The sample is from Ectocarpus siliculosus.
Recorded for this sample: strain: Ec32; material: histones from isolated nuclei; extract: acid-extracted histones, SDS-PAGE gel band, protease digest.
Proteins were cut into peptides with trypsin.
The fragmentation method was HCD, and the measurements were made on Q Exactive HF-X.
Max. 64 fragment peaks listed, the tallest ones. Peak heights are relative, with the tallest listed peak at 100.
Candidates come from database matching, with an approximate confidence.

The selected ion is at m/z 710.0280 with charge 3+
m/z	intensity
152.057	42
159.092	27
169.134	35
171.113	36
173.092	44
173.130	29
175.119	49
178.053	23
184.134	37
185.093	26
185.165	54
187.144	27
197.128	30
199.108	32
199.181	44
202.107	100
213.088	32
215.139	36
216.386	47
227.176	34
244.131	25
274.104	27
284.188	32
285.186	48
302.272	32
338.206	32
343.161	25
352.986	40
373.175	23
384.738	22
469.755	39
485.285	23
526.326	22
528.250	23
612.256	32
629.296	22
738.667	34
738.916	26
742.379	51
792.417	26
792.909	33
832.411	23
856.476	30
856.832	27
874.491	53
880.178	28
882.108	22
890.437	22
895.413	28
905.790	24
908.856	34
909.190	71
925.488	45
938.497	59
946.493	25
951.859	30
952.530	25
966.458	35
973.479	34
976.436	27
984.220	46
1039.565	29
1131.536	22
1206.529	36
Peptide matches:
1) TAAEFGGINDITPVLTSFM[Oxidation]K (fairly confident)
Molecular formula: C95H150N22O31S
Share of listed intensity explained: 16%
Protein match: Uncharacterized protein (Esi_0133_0038, D7FJD9)
Location: 117-136
Residues the ladder does not order: T1-A2, F5-D10, P13-V14, S17-K20
Assignments:
mz,ion
528.250,y4
629.296,y5
742.379,y6
938.497,y8
469.755,y8++
1039.565,y9
173.092,b2
244.131,b3
373.175,b4
976.436,b10